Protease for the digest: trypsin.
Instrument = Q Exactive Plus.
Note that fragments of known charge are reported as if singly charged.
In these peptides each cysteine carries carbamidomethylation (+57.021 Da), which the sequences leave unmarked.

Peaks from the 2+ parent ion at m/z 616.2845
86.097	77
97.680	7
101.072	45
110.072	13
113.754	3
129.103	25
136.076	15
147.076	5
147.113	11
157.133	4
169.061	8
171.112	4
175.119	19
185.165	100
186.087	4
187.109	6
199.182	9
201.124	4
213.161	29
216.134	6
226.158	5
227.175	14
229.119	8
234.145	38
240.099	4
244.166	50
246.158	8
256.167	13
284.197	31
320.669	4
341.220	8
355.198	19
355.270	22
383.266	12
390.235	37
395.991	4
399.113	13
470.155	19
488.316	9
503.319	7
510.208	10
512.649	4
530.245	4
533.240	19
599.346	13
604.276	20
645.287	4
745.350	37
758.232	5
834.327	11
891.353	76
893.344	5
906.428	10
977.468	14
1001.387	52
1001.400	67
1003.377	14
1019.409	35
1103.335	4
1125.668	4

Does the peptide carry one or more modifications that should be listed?
No, none.

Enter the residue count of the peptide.
Peptide length = 11 residues.

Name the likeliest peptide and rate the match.
1. LVQGDDACEPK - 0.99

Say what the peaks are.
  147.11 y1
  244.17 y2
  533.24 y4
  604.28 y5
  834.33 y7
  891.35 y8
  1019.41 y9
  510.21 y9^2+
  213.16 b2
  341.22 b3
  129.10 y1-H2O
  226.16 y2-H2O
  355.20 y3-H2O
  1001.40 y9-H2O
  185.17 a2
  186.09 internal QG
  86.10 immonium L/I
  101.07 immonium Q